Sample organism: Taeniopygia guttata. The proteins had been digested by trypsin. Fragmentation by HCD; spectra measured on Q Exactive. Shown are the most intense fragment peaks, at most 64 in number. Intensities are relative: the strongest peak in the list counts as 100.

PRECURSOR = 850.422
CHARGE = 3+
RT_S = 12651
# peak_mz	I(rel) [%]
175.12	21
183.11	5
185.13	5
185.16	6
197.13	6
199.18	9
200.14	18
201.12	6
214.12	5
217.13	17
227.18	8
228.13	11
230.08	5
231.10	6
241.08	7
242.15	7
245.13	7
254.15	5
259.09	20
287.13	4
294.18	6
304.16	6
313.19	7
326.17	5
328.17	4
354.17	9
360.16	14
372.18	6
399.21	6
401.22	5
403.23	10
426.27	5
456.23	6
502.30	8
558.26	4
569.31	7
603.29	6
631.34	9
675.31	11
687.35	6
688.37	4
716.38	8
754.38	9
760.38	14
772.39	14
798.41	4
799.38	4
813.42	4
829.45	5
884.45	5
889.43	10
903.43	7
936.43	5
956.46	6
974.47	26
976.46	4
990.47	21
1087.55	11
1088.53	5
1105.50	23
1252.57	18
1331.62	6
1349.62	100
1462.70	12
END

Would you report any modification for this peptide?
No modifications to list.

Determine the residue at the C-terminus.
Arginine (R).

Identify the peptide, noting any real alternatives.
EEIFGPVMAILPFDTEEEVVER
Match confidence: confident
Also possible: none

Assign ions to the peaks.
1349.62 [y11], 974.47 [b9], 1105.50 [y9], 990.47 [y8], 175.12 [y1], 259.09 [b2], 1252.57 [y10], 217.13 [internal PF-CO], 760.38 [y6], 772.39 [b7], 360.16 [internal PFD], 1462.70 [y12], 675.31 [y11++], 1087.55 [b10], 889.43 [y7], 403.23 [y3], 199.18 [internal IL-CO], 754.38 [b7-H2O], 631.34 [y5], 354.17 [b3-H2O], 227.18 [internal IL], 502.30 [y4], 245.13 [internal PF], 903.43 [b8], 241.08 [b2-H2O], 197.13 [internal PV], 372.18 [b3], 231.10 [a2], 1331.62 [y11-H2O], 956.46 [b9-H2O], 304.16 [y2], 399.21 [internal PVMA], 185.13 [internal AI], 254.15 [internal GPV], 401.22 [internal FGPV], 558.26 [b5-H2O], 287.13 [y2-NH3], 328.17 [internal PVM]

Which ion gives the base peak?
m/z 1349.62 = y11; the last 11 residues (PFDTEEEVVER), charge 1+.